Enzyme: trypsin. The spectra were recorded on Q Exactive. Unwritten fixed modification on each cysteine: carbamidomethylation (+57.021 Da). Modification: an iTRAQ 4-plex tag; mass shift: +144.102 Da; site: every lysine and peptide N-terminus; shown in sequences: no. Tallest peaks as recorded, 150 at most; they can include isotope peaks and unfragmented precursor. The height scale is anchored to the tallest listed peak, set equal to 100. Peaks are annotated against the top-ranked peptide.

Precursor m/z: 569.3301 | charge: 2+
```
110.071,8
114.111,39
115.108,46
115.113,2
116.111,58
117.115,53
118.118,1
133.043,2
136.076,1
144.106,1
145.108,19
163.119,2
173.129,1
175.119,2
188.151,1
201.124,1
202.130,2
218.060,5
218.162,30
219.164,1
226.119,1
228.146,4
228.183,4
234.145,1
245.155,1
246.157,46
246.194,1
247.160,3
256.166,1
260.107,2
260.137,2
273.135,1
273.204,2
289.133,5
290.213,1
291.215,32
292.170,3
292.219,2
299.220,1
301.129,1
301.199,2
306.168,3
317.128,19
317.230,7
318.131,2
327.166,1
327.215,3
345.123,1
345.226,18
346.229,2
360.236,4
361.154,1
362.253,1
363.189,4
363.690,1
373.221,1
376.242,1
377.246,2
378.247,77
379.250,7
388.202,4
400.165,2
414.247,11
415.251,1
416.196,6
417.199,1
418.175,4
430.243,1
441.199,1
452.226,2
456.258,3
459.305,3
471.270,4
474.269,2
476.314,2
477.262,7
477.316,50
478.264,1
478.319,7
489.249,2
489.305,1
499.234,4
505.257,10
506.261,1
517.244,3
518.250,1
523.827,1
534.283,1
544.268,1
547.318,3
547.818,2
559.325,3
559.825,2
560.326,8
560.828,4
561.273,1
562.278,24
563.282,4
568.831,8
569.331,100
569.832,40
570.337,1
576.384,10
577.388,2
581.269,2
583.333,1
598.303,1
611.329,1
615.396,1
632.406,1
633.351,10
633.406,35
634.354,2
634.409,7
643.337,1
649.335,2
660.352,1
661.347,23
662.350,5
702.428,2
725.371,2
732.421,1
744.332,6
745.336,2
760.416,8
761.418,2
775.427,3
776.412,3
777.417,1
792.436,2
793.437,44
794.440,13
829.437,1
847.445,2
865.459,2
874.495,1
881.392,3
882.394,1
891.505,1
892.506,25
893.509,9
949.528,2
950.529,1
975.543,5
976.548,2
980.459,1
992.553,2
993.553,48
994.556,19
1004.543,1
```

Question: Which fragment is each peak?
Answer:
* 291.215 = y1
* 378.247 = y2
* 477.316 = y3
* 576.384 = y4
* 633.406 = y5
* 793.437 = y6
* 892.506 = y7
* 246.157 = b1
* 345.226 = b2
* 505.257 = b3
* 562.278 = b4
* 661.347 = b5
* 760.416 = b6
* 847.445 = b7
* 273.204 = y1-H2O
* 360.236 = y2-H2O
* 459.305 = y3-H2O
* 615.396 = y5-H2O
* 775.427 = y6-H2O
* 776.412 = y6-NH3
* 874.495 = y7-H2O
* 327.215 = b2-H2O
* 544.268 = b4-H2O
* 643.337 = b5-H2O
* 829.437 = b7-H2O
* 218.162 = a1
* 317.230 = a2
* 477.262 = a3
* 534.283 = a4
* 633.351 = a5
* 732.421 = a6
* 560.326 = parent-H2O++
* 569.331 = parent++
* 218.060 = internal CG
* 256.166 = internal GVV
* 260.107 = internal VC
* 317.128 = internal VCG
* 416.196 = internal VCGV
* 133.043 = C(cam) immonium
* 145.108 = cleaved tag
* 114.111 = tag reporter
* 115.108 = tag reporter
* 115.113 = tag reporter
* 116.111 = tag reporter
* 117.115 = tag reporter
* 118.118 = tag reporter 13C
* 219.164 = a1 13C
* 247.160 = b1 13C
* 292.219 = y1 13C
* 318.131 = internal VCG 13C
* 346.229 = b2 13C
* 379.250 = y2 13C
* 417.199 = internal VCGV 13C
* 478.264 = a3 13C
* 478.319 = y3 13C
* 506.261 = b3 13C
* 560.828 = parent-H2O++ 13C
* 563.282 = b4 13C
* 569.832 = parent++ 13C
* 570.337 = parent++ 13C2
* 577.388 = y4 13C
* 634.354 = a5 13C
* 634.409 = y5 13C
* 662.350 = b5 13C
* 761.418 = b6 13C
* 777.417 = y6-NH3 13C
* 794.440 = y6 13C
* 893.509 = y7 13C

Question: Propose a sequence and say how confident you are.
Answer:
  TVCGVVSK 0.99

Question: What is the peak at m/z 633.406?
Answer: m/z: 633.406 | Ion: y5 | Description: the last 5 residues (GVVSK), charge 1+